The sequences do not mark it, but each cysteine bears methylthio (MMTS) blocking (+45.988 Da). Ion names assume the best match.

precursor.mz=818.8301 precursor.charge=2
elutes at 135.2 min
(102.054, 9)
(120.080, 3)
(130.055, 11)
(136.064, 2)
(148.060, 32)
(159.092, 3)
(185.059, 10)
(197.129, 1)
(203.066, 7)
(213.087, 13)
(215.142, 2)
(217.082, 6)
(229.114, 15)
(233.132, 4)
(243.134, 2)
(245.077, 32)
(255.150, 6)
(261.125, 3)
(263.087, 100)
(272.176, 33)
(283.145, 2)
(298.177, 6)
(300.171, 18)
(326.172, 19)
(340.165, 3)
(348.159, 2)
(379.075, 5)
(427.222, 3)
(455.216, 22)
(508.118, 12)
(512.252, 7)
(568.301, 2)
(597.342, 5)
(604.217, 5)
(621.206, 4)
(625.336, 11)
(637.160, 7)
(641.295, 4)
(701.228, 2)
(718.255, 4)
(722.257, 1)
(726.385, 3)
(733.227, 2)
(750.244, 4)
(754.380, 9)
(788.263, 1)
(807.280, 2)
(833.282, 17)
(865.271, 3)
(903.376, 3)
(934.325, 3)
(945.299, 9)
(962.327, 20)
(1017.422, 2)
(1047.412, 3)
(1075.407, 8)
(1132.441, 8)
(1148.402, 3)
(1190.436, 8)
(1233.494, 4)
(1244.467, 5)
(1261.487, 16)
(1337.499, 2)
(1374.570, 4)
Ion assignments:
| m/z | ion |
|---|---|
| 148.060 | y1 +E |
| 263.087 | y2 +D |
| 1337.499 | y11 |
| 300.171 | b2 +WL |
| 512.252 | b4 +PD |
| 625.336 | b5 +I |
| 754.380 | b6 +E |
| 903.376 | b7 +C |
| 1017.422 | b8 +N |
| 1132.441 | b9 +D |
| 1261.487 | b10 +E |
| 1374.570 | b11 +I |
| 245.077 | y2-H2O |
| 865.271 | y7-H2O |
| 1244.467 | b10-NH3 |
| 272.176 | a2 |
| 597.342 | a5 |
| 726.385 | a6 |
| 1233.494 | a10 |
| 213.087 | internal PD |
| 243.134 | internal IE |
| 326.172 | internal LPD |
| 379.075 | internal CND |
| 455.216 | internal PDIE |
| 508.118 | internal ECND |
| 718.255 | internal PDIECN |
| 102.054 | imm(E) |
| 159.092 | imm(W) |
Likeliest peptide: WLPDIECNDEIDE (confidence 0.99)
Elemental formula: C69H101N15O27S2; Precursor mass error: +1.4 ppm; Cleavages seen: 10 of 12; Protein match: Sushi domain-containing protein (HPBE_LOCUS1973, A0A183F730); Position in protein: 194-206

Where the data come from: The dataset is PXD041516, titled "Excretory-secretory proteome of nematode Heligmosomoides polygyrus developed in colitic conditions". The biological source of the sample is Heligmosomoides polygyrus bakeri. Recorded for this sample: material: excretory-secretory products; time: L4 stage (6 days post infection). Digested with trypsin. Data were collected on LTQ Orbitrap Elite.